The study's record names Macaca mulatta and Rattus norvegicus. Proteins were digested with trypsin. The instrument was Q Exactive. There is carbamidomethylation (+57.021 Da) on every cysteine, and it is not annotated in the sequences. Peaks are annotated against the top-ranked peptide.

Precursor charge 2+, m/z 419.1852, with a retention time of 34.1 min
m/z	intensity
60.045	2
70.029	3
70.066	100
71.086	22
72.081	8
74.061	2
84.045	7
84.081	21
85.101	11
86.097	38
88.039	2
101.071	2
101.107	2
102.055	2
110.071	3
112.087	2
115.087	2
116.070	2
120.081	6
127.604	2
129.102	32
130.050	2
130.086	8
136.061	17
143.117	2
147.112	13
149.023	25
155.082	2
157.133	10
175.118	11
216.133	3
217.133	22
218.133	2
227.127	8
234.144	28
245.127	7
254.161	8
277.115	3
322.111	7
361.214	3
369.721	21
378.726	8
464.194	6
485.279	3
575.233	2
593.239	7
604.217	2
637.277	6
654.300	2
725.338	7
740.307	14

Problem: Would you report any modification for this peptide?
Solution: No reportable modification.

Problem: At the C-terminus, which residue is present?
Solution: K, that is, lysine.

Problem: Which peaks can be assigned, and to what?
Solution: S immonium at 60.05, P immonium at 70.07, E-H2O immonium at 84.05, K-NH3 immonium at 84.08, D immonium at 88.04, K immonium at 101.11, E immonium at 102.06, F immonium at 120.08, y1-H2O at 129.10, y1-NH3 at 130.09, y1 at 147.11, y2-H2O at 216.13, a2 at 217.13, y2 at 234.14, b2 at 245.13, internal-FE at 277.12, y4 at 464.19, y5-H2O at 575.23, y5 at 593.24, b5 at 604.22, y6 at 740.31

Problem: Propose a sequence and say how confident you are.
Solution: PFEDDSK [0.98]

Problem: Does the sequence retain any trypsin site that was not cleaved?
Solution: Count: 0.

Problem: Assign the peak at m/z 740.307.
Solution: m/z 740.307, ion y6, the last 6 residues (FEDDSK), charge 1+.

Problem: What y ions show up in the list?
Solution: y1, y2, y4, y5 and y6.